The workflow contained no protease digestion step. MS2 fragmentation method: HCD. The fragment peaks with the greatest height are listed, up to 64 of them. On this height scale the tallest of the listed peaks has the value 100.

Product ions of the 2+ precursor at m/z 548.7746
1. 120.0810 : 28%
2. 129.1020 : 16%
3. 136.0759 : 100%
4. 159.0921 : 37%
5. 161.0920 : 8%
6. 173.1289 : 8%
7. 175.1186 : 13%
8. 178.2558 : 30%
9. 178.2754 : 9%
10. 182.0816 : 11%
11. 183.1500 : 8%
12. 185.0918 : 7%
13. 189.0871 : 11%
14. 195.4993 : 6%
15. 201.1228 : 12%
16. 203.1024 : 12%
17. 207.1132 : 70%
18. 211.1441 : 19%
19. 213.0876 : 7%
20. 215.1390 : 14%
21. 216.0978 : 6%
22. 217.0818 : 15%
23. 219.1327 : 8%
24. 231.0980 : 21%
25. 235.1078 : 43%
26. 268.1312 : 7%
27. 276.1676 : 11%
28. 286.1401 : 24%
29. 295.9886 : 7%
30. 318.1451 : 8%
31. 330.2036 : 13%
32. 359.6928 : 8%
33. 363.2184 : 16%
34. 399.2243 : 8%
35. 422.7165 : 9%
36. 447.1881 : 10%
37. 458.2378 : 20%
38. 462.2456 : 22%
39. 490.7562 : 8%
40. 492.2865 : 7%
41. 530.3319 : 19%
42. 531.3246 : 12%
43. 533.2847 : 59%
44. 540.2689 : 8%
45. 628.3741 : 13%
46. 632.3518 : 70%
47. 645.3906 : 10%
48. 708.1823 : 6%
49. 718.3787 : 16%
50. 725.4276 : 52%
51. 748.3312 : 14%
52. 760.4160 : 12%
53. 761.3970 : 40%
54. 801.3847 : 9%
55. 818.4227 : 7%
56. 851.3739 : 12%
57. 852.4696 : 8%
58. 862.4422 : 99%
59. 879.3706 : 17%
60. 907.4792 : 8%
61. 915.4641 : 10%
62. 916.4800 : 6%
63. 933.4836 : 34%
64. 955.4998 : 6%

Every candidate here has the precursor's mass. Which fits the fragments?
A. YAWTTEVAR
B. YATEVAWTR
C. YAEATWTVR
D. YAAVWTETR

Answer: B, YATEVAWTR. Totals of matched b and y ions: 4 for A, 9 for B, 4 for C and 5 for D.

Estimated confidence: confident
Matched peaks:
| m/z | ion |
|---|---|
| 136.08 | Imm-Y |
| 159.09 | Imm-W |
| 175.12 | y1 |
| 203.10 | int TE-CO |
| 207.11 | a2 |
| 213.09 | int TE-H2O |
| 231.10 | int TE |
| 235.11 | b2 |
| 276.17 | y2 |
| 318.15 | b3-H2O |
| 422.72 | y7-H2O^2 |
| 447.19 | b4-H2O |
| 458.24 | y8-H2O^2 |
| 462.25 | y3 |
| 533.28 | y4 |
| 540.27 | precursor-NH3^2 |
| 632.35 | y5 |
| 761.40 | y6 |
| 862.44 | y7 |
| 915.46 | y8-H2O |
| 933.48 | y8 |